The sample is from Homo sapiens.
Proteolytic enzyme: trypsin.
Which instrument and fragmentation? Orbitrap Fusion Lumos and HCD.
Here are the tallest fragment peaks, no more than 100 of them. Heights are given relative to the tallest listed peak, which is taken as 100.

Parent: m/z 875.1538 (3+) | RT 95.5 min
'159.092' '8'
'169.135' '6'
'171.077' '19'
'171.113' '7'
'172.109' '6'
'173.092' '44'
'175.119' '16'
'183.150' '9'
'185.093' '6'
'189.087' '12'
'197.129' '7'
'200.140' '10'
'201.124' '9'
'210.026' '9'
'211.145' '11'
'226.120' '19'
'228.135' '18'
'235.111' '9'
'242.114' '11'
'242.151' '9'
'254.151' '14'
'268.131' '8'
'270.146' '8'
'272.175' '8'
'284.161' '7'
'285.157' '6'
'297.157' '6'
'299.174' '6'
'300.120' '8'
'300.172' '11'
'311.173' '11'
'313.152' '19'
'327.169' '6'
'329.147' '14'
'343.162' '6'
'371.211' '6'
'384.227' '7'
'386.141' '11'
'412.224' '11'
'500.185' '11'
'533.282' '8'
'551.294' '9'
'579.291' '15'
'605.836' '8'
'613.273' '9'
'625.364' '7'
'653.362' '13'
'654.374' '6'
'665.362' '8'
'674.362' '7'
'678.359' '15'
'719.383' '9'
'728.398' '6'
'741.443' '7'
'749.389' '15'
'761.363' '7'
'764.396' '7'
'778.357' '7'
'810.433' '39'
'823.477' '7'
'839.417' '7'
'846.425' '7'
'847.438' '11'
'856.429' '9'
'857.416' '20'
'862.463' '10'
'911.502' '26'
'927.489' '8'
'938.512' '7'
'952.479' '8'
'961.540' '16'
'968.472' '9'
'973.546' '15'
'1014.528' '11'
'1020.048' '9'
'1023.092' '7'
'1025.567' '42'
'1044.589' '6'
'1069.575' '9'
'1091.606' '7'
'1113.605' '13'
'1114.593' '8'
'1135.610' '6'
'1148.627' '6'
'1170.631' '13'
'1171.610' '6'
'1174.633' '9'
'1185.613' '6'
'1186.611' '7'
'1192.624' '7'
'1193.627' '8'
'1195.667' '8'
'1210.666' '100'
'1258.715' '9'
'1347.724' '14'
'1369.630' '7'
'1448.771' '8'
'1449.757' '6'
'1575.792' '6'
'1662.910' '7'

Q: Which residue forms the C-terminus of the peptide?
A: Arginine (R).

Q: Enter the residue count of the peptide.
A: 24 residues.

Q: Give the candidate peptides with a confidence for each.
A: AEQLHVALVTLTHPSGEVWGPLIR
Chance of being right: 0.99

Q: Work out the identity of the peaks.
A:
y1 +R 175.119
y6 741.443
y10 1113.605
y11 +P 1210.666
y11++ 605.836
y12 +H 1347.724
y12++ 674.362
y13 +T 1448.771
y15 +TL 1662.910
y18++ +ALV 973.546
y19++ +V 1023.092
y20++ +H 1091.606
b3 +AEQ 329.147
b5 +LH 579.291
b6 +V 678.359
b7 +A 749.389
b8 +L 862.463
b9 +V 961.540
y7-NH3 823.477
y11-NH3 1193.627
y12-H2O++ 665.362
b10-H2O 1044.589
b12-H2O 1258.715
a2 173.092
a5 551.294
internal PSG 242.114
Imm-W 159.092

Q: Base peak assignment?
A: The peak at m/z 1210.666 comes from y11, that is, the last 11 residues (PSGEVWGPLIR), charge 1+.